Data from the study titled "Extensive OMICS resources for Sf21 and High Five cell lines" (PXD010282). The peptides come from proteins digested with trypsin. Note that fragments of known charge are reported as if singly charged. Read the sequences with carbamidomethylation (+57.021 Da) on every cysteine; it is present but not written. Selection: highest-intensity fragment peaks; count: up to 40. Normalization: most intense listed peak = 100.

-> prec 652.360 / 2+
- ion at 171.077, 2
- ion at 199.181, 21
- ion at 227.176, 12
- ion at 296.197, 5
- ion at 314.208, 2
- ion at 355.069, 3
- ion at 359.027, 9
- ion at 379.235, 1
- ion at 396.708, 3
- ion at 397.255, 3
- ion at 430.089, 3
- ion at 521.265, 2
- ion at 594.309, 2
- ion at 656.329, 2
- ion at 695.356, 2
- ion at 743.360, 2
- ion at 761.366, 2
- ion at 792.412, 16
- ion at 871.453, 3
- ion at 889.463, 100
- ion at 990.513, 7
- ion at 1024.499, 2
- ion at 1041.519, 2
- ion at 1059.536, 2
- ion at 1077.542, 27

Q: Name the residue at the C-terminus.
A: Lysine [K].

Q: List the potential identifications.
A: LLSTPPTTSTASK (confidence 0.99)

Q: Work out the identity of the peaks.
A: 889.463 y9, 1077.542 y11, 199.181 a2, 792.412 y8, 227.176 b2, 990.513 y10, 296.197 b3-18, 871.453 y9-18, 396.708 y8^2, 314.208 b3, 1059.536 y11-18, 695.356 y7, 594.309 y6